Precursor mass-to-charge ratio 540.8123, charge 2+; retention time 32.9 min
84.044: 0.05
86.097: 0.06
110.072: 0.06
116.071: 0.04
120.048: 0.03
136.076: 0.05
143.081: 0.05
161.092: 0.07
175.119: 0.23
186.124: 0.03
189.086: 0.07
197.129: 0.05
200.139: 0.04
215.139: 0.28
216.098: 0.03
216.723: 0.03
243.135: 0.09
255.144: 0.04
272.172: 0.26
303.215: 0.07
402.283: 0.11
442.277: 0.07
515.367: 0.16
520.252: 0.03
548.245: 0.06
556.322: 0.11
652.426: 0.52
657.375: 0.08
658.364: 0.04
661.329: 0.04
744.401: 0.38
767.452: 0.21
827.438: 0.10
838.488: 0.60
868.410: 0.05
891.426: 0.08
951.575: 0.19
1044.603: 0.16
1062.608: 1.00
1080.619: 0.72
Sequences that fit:
#1 ELADHLVKR [confident, 99%]
Elemental formula: C47H81N15O14 | Error: +1.2 ppm | Explained intensity: 54% | Bonds covered: 8 of 8 | Protein match: Integrator complex subunit 1 (INTS1, Q8N201) | Species: Homo sapiens | Order not shown by the fragments: none
Fragment assignments:
175.12	y1+
303.22	y2+
402.28	y3+
515.37	y4+
652.43	y5+
767.45	y6+
838.49	y7+
951.58	y8+
243.14	b2+
548.25	b5-H2O+
661.33	b6-H2O+
215.14	a2+
1080.62	precursor+
84.04	immonium E-H2O
86.10	immonium L/I
110.07	immonium H

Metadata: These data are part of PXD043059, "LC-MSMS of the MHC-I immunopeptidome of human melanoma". This sample is of Homo sapiens origin. The peptides were measured without protease digestion. Acquisition was done on orbitrap.